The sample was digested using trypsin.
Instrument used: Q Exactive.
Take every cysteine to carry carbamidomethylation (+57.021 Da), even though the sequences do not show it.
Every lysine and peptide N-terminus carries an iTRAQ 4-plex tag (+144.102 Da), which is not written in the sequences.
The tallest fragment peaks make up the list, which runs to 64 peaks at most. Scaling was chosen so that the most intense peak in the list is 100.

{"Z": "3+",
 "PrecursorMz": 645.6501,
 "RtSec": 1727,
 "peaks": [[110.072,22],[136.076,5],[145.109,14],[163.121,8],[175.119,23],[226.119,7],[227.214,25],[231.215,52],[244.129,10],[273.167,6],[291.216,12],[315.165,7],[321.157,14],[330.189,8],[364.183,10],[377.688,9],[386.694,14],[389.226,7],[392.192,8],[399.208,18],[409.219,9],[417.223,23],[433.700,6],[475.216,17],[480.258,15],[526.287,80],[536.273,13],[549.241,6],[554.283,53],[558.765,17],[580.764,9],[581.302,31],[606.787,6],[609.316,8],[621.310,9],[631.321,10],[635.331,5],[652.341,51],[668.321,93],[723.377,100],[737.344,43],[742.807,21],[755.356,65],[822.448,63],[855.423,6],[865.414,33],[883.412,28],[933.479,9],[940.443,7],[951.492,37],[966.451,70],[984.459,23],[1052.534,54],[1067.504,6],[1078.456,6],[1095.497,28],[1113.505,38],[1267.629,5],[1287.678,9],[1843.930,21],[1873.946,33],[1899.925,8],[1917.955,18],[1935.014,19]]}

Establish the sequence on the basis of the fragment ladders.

The precursor is at m/z 645.6501, its charge is 3+, and its neutral mass is 1933.928 Da.

In the y series, reading runs from the C-terminus and begins at water plus a proton (19.018):
y1 175.119: +156.101 = R
y3 409.219: +234.100 = possibly A + Y, or F + S, or H + P (order not shown)
y4 480.258: +71.039 = A
y5 581.302: +101.044 = T
y6 652.341: +71.039 = A
y7 723.377: +71.036 = A
y8 822.448: +99.071 = V
y9 951.492: +129.044 = E
y10 1052.534: +101.042 = T
y12 1267.629: +215.095 = possibly N + T, or Q + S (order not shown)
Step from the final y ion to the whole peptide (MH+): 667.31 = an unassigned stretch

b series, reading in from the N-terminus, initial value a proton (1.007):
b2 330.189: +329.182 = possibly A + N, or G + Q, after taking off the terminal +144.10 (order not shown)
b3 417.223: +87.034 = S
b4 554.283: +137.060 = H
b5 668.321: +114.038 = N
b6 755.356: +87.035 = S
b7 883.412: +128.056 = Q
b8 984.459: +101.047 = T
b9 1113.505: +129.046 = E

Reading, N- to C-terminus: {329.182}SHNSQTEVAATA{234.100}R (unresolved stretches are given as masses).

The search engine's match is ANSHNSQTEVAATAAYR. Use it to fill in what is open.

329.182 = [iTRAQ4plex]-AN (calculated 329.182)
234.100 = AY (calculated 234.100)
Total: 1933.936 Da calculated, 1933.928 Da from the precursor.

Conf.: 0.99
Peak identities: y1 at 175.119, y3 at 409.219, y4 at 480.258, y5 at 581.302, y6 at 652.341, y7 at 723.377, y8 at 822.448, y9 at 951.492, y10 at 1052.534, y12 at 1267.629, b2 at 330.189, b3 at 417.223, b4 at 554.283, b5 at 668.321, b6 at 755.356, b7 at 883.412, b8 at 984.459, b9 at 1113.505, b10²⁺ at 606.787, y2-NH3 at 321.157, y3-NH3 at 392.192, y9-H2O at 933.479, b3-H2O at 399.208, b4-H2O at 536.273, b6-H2O at 737.344, b7-H2O at 865.414, b7-NH3²⁺ at 433.700, b8-H2O at 966.451, b9-H2O at 1095.497, a3 at 389.226, a4 at 526.287, a7 at 855.423, int AAT-H2O at 226.119, int AAT at 244.129, int AATA at 315.165, imm H at 110.072, imm Y at 136.076, whole tag at 145.109